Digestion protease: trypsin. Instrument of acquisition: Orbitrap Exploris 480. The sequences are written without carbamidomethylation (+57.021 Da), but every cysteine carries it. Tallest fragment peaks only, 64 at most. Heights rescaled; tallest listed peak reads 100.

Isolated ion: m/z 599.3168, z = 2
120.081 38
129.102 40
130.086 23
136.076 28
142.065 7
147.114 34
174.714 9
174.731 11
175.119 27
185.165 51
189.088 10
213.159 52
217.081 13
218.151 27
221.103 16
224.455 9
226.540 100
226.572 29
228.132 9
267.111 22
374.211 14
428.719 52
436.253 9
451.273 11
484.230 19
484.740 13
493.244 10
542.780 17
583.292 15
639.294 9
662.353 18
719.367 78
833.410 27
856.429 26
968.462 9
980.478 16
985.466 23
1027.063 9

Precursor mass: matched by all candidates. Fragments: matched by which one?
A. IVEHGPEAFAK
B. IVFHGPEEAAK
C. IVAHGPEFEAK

A - IVEHGPEAFAK. How many b and y ions match? 13 for A, 7 for B and 7 for C.

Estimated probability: 99%
Fragment matches:
  120.08 Imm-F
  129.10 y1-H2O
  130.09 y1-NH3
  147.11 y1
  185.17 a2
  213.16 b2
  218.15 y2
  428.72 y8²⁺
  436.25 y4
  484.23 y9-H2O²⁺
  493.24 y9²⁺
  542.78 y10²⁺
  662.35 y6
  719.37 y7
  833.41 b8
  856.43 y8
  968.46 y9-NH3
  980.48 b9
  985.47 y9